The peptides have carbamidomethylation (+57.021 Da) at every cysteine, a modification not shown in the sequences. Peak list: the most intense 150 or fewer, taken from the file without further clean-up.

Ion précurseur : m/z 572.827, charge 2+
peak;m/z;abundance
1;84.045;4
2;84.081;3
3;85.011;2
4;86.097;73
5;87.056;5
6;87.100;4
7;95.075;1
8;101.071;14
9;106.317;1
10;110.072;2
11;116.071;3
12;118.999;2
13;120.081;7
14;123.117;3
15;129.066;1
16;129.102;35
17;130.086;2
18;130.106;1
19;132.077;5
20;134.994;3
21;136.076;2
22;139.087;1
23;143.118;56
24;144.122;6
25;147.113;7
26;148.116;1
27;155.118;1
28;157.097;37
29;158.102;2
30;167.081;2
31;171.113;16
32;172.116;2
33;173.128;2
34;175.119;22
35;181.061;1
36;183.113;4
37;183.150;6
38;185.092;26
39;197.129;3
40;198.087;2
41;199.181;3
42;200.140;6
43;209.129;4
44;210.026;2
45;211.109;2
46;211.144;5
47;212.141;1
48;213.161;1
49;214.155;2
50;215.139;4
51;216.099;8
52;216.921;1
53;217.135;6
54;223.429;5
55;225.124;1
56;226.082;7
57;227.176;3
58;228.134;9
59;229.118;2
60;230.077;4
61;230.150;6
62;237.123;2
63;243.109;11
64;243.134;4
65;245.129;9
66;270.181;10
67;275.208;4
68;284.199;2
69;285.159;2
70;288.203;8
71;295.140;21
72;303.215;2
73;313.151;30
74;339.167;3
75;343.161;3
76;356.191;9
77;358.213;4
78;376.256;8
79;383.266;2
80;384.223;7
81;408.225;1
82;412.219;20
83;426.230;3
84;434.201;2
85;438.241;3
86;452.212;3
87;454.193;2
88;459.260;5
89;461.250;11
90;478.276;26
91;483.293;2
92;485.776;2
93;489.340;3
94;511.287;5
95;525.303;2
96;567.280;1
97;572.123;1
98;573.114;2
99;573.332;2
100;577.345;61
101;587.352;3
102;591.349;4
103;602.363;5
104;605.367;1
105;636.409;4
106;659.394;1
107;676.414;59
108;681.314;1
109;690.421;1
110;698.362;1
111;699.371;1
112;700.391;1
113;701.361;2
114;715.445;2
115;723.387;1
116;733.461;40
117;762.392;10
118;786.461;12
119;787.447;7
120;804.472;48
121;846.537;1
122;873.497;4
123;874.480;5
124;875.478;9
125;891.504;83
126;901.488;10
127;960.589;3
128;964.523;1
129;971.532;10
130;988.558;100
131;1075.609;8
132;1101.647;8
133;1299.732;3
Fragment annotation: [(147.113, "y1"), (303.215, "y2"), (602.363, "y5"), (762.392, "y6"), (875.478, "y7"), (438.241, "y7^2"), (988.558, "y8"), (157.097, "b1"), (270.181, "b2"), (383.266, "b3"), (130.086, "y1-NH3"), (971.532, "y8-NH3"), (485.776, "y8-H2O^2"), (129.102, "a1"), (84.081, "Imm-K-NH3"), (86.097, "Imm-L/I"), (87.100, "Imm-L/I+i"), (130.106, "a1+i"), (148.116, "y1+i"), (158.102, "b1+i")]
First choice: (carb)-LLLCALDRK
Confidence: strong, 85%
PTMs: carbamylation on the N-terminus | Formula: C49H89N15O14S | Monoisotopic mass: 1143.6434 Da | Explained intensity: 27% | Cleavages seen: 6 of 8 | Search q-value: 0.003 | From protein: DNA-directed RNA polymerase II subunit RPB2 (RPB2, P08518) | Species: Saccharomyces cerevisiae | Observed mass: 1143.639 Da | Order not shown by the fragments: A5-D7

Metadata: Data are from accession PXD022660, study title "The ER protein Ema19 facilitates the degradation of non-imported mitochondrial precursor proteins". The study's record names Chlamydomonas reinhardtii and Saccharomyces cerevisiae. The study asks how the ER membrane protein Ema19 affects the fate of mitochondrial precursor proteins that fail to be imported in yeast. Sample details: material: cell lysate; medium: full medium with 2% glucose; extract: GFP-Trap co-immunoprecipitation, on-bead tryptic digest. Peptides were produced with trypsin as the protease. MS/MS acquired on Q Exactive HF. Where isotope peaks gave a fragment's charge, it was converted to its singly charged m/z.